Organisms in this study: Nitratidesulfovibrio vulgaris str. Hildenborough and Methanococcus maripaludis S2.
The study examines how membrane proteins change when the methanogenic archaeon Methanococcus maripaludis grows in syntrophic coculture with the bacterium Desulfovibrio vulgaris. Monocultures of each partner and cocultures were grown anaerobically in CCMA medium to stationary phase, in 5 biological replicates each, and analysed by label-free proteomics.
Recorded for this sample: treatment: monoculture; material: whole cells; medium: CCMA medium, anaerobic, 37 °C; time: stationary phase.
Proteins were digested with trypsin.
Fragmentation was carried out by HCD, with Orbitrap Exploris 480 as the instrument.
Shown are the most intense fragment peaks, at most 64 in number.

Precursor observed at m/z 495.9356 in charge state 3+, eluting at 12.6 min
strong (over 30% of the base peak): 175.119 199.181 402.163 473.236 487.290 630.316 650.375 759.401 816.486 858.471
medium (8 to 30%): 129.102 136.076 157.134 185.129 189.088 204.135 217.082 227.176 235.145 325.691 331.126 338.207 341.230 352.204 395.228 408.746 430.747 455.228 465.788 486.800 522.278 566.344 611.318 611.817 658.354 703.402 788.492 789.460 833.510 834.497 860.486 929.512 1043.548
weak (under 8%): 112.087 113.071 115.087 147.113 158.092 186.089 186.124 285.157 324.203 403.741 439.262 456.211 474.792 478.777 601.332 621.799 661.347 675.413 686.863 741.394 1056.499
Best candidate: LISENAVTGKPGDGK
Estimated confidence: tentative, 50%
Next best: IISENAVTGKPGDGK, tentative, 50%
These differ only by I and L, which have the same mass.
Explained peaks (first sequence): 199.181 = a2; 759.401 = y8; 473.236 = y5; 630.316 = y13++; 858.471 = y9; 402.163 = SENA internal; 658.354 = y7; 129.102 = y1-H2O; 331.126 = SEN internal; 227.176 = b2; 204.135 = y2; 929.512 = y10; 522.278 = y11++; 1043.548 = y11; 455.228 = y5-H2O; 456.211 = y5-NH3; 686.863 = y14++; 147.113 = y1; 186.124 = y2-H2O; 285.157 = NAV internal; 741.394 = y8-H2O; 621.799 = y13-NH3++; 661.347 = b14-H2O++; 601.332 = y6